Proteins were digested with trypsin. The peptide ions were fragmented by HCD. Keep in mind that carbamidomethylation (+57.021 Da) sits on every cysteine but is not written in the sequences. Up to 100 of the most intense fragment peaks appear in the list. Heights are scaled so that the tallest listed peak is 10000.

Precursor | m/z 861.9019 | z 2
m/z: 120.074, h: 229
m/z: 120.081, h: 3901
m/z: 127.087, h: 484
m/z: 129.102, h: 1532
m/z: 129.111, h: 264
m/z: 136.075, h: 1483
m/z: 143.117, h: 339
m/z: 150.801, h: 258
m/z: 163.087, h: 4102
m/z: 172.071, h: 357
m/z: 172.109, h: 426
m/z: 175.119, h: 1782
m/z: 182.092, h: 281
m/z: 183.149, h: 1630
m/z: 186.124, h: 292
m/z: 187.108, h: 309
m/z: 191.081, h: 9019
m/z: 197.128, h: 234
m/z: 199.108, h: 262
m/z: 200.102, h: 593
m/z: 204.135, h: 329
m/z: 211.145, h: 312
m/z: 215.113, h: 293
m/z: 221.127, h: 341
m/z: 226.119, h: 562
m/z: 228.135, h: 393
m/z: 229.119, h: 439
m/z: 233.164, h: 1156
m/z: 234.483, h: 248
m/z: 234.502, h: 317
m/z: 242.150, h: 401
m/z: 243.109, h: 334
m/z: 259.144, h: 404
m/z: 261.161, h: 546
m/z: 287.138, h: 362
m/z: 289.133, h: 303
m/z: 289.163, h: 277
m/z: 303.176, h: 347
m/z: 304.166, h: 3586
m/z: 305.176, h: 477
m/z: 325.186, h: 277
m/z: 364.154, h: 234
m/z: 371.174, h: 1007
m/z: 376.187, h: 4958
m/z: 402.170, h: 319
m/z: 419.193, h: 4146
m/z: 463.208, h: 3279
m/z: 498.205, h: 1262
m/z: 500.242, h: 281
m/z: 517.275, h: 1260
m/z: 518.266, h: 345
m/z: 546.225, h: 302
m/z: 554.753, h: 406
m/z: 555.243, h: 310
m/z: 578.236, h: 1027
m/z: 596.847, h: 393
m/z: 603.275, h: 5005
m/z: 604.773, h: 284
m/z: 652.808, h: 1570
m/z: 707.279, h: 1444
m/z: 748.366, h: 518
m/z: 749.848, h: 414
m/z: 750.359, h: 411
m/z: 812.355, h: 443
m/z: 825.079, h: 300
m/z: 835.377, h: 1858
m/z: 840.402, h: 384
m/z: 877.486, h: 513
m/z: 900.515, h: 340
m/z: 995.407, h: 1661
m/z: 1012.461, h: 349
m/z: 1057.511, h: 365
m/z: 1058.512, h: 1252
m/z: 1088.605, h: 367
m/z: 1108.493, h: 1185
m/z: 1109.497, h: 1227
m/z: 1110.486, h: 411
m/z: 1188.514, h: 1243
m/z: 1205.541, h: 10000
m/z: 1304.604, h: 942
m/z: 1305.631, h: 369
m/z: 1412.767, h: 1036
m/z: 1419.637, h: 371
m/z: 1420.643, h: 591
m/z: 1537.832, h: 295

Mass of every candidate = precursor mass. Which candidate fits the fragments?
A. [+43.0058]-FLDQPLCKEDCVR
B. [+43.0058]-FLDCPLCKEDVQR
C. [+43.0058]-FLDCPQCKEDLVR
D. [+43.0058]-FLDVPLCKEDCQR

Option: D; peptide: [+43.0058]-FLDVPLCKEDCQR.

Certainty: 0.99
Peak assignments: y1 175.12, y2 303.18, y3 463.21, y4 578.24, y5 707.28, y6 835.38, y7 995.41, y7²⁺ 498.21, y8 1108.49, y8²⁺ 554.75, y9 1205.54, y9²⁺ 603.28, y10 1304.60, y10²⁺ 652.81, y11 1419.64, b1 191.08, b2 304.17, b3 419.19, b4 518.27, y9-NH3 1188.51, a1 163.09, PL-CO internal 183.15, VP internal 197.13, PL internal 211.15, LD internal 229.12, CK internal 289.13, PLC internal 371.17, F immonium 120.08, y8 M+1 1109.50, y11 M+1 1420.64